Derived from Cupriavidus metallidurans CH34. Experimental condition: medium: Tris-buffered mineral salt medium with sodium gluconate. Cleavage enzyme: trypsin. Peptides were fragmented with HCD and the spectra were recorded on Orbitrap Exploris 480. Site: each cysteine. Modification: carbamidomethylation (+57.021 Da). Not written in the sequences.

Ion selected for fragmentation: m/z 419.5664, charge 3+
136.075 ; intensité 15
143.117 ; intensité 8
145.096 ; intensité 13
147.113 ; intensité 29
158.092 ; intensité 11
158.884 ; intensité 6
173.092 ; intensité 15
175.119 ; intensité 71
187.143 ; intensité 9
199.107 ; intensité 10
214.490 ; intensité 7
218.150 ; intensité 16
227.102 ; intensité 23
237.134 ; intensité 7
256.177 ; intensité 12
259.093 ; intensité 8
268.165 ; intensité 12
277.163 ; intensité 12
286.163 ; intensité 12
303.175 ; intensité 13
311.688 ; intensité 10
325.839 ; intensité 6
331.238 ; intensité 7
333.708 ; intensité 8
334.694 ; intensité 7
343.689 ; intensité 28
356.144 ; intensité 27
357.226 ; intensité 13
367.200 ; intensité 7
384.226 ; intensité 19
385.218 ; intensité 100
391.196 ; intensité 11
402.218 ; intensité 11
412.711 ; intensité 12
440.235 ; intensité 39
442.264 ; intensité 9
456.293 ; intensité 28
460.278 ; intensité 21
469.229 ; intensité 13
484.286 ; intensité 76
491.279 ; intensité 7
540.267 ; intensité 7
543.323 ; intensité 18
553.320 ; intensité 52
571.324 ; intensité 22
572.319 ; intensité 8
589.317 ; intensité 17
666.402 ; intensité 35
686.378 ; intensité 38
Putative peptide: RVEVSPEELAK
Match probability: 99%
Mods: none
Theoretical neutral mass: 1255.6772 Da
Precursor mass error: +0.1 ppm
Explained intensity: 63%
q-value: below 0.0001
From protein: Uncharacterized protein (Rmet_2560, Q1LK89)
Residues: 19-29
Protein's organism: Cupriavidus metallidurans
Order taken from the database: R1-V2
Assignments:
136.075 ; intensité 15 [n/a]
143.117 ; intensité 8 [n/a]
145.096 ; intensité 13 [n/a]
147.113 ; intensité 29 [y1]
158.092 ; intensité 11 [n/a]
158.884 ; intensité 6 [n/a]
173.092 ; intensité 15 [n/a]
175.119 ; intensité 71 [n/a]
187.143 ; intensité 9 [n/a]
199.107 ; intensité 10 [PE-CO internal]
214.490 ; intensité 7 [n/a]
218.150 ; intensité 16 [y2]
227.102 ; intensité 23 [PE internal]
237.134 ; intensité 7 [n/a]
256.177 ; intensité 12 [b2]
259.093 ; intensité 8 [EE internal]
268.165 ; intensité 12 [n/a]
277.163 ; intensité 12 [b5-H2O++]
286.163 ; intensité 12 [b5++]
303.175 ; intensité 13 [n/a]
311.688 ; intensité 10 [n/a]
325.839 ; intensité 6 [n/a]
331.238 ; intensité 7 [y3]
333.708 ; intensité 8 [n/a]
334.694 ; intensité 7 [b6++]
343.689 ; intensité 28 [y6++]
356.144 ; intensité 27 [PEE internal]
357.226 ; intensité 13 [a3]
367.200 ; intensité 7 [n/a]
384.226 ; intensité 19 [n/a]
385.218 ; intensité 100 [b3]
391.196 ; intensité 11 [n/a]
402.218 ; intensité 11 [n/a]
412.711 ; intensité 12 [n/a]
440.235 ; intensité 39 [n/a]
442.264 ; intensité 9 [y4-H2O]
456.293 ; intensité 28 [a4]
460.278 ; intensité 21 [y4]
469.229 ; intensité 13 [PEEL internal]
484.286 ; intensité 76 [b4]
491.279 ; intensité 7 [n/a]
540.267 ; intensité 7 [PEELA internal]
543.323 ; intensité 18 [a5]
553.320 ; intensité 52 [b5-H2O]
571.324 ; intensité 22 [b5]
572.319 ; intensité 8 [n/a]
589.317 ; intensité 17 [y5]
666.402 ; intensité 35 [n/a]
686.378 ; intensité 38 [y6]